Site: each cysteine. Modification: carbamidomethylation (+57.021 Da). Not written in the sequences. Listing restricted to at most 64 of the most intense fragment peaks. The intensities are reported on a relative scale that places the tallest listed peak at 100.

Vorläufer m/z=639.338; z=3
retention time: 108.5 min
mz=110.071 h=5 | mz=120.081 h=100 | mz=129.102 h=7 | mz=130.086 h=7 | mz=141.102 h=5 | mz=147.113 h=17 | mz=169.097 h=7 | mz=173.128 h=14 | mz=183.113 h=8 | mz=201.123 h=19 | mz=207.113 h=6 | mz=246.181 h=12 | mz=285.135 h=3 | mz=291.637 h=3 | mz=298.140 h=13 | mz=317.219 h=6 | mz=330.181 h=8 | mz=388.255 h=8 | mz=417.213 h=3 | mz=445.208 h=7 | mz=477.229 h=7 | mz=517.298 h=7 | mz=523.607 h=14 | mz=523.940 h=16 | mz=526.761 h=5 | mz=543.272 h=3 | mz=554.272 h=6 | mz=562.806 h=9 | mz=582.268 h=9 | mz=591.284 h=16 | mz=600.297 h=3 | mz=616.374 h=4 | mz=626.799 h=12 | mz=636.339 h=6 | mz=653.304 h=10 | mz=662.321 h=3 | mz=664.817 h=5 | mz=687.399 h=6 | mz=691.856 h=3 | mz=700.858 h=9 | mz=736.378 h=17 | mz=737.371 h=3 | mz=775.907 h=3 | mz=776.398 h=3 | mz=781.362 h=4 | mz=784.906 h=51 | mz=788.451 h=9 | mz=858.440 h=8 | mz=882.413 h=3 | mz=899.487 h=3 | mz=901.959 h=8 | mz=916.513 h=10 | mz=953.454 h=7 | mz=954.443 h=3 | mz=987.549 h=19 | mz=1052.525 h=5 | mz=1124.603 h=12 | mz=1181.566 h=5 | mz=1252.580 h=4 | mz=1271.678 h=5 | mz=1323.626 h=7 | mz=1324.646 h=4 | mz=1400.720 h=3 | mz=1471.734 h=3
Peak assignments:
147.113  y1
246.181  y2
317.219  y3
388.255  y4
517.298  y5
616.374  y6
687.399  y7
788.451  y8
916.513  y9
987.549  y10
1124.603  y11
562.806  y11 2+
1271.678  y12
636.339  y12 2+
1400.720  y13
700.858  y13 2+
1471.734  y14
736.378  y14 2+
784.906  y15 2+
523.607  y15 3+
858.440  y16 2+
901.959  y17 2+
201.123  b2
129.102  y1-H2O
130.086  y1-NH3
899.487  y9-NH3
691.856  y13-H2O 2+
775.907  y15-H2O 2+
776.398  y15-NH3 2+
183.113  b2-H2O
330.181  b3-H2O
173.128  a2
141.102  internal PA-CO
169.097  internal PA
285.135  internal FH
298.140  internal PAE
445.208  internal FPAE
582.268  internal PAEFH
653.304  internal PAEFHA
110.071  Imm-H
120.081  Imm-F
523.940  y15 3+ isotope
Hits:
#1 ISFPAEFHAQTAVEAAVK (prob. 0.99)
Elemental formula: C88H134N22O26
Theoretical neutral mass: 1914.9840 Da
Backbone bonds with an ion: 17 of 17
From protein: Probable 2-methylcitrate dehydratase (PDH1, Q12428)
Observed mass: 1914.992 Da
Stretches of unproven order: none

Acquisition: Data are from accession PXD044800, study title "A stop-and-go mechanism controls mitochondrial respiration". Sample from Saccharomyces cerevisiae. Experimental condition: material: mitochondria. Proteins were cut into peptides with trypsin. The instrument in this experiment was Orbitrap Exploris 480.